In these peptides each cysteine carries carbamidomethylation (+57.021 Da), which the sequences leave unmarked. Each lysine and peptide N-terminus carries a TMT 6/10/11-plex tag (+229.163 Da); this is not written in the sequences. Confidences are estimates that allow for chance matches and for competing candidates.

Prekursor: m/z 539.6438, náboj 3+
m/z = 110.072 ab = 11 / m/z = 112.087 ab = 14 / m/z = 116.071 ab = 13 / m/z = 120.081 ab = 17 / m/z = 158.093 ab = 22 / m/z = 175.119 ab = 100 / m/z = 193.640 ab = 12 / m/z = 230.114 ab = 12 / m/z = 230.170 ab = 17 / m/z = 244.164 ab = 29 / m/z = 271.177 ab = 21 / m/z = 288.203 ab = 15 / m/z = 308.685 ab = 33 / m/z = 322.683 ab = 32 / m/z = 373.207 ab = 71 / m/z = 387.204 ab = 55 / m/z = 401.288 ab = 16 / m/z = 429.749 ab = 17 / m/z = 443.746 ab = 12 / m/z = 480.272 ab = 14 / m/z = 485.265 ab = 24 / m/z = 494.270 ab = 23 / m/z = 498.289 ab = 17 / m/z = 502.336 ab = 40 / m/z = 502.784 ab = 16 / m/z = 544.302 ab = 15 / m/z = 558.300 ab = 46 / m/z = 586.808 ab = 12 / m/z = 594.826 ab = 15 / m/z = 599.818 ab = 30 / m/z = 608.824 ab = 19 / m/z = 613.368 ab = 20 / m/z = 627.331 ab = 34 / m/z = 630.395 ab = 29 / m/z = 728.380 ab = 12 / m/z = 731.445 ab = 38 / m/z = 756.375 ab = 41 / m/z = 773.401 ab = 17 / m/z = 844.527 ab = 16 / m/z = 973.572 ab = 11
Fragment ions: {"175.119": "y1", "288.203": "y2", "401.288": "y3", "502.336": "y4", "630.395": "y5", "731.445": "y6", "844.527": "y7", "973.572": "y8", "193.640": "b1^2", "322.683": "b3^2", "773.401": "b4", "387.204": "b4^2", "443.746": "b5^2", "494.270": "b6^2", "558.300": "b7^2", "608.824": "b8^2", "158.093": "y1-NH3", "271.177": "y2-NH3", "613.368": "y5-NH3", "498.289": "b2-NH3", "627.331": "b3-NH3", "756.375": "b4-NH3", "485.265": "b6-H2O^2", "599.818": "b8-H2O^2", "230.114": "int(TQ)", "112.087": "Imm-R-NH3", "230.170": "cleaved tag"}
Match: REEELTQTLLR (prob. 0.99)
Precursor error: -0.0 ppm; Matched intensity: 73%; Bonds covered: 9 of 10; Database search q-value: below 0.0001; Observed mass: 1615.910 Da; Stretches of unproven order: none

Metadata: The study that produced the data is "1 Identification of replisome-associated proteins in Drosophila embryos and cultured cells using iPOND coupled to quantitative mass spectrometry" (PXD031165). Sample: Drosophila melanogaster. Sample details: extract: iPOND streptavidin pull-down of EdU-labelled nascent chromatin; multiplexed conditions: EdU pulse and thymidine chase replicates. Proteins were cut into peptides with trypsin. Precursor fragmentation: HCD.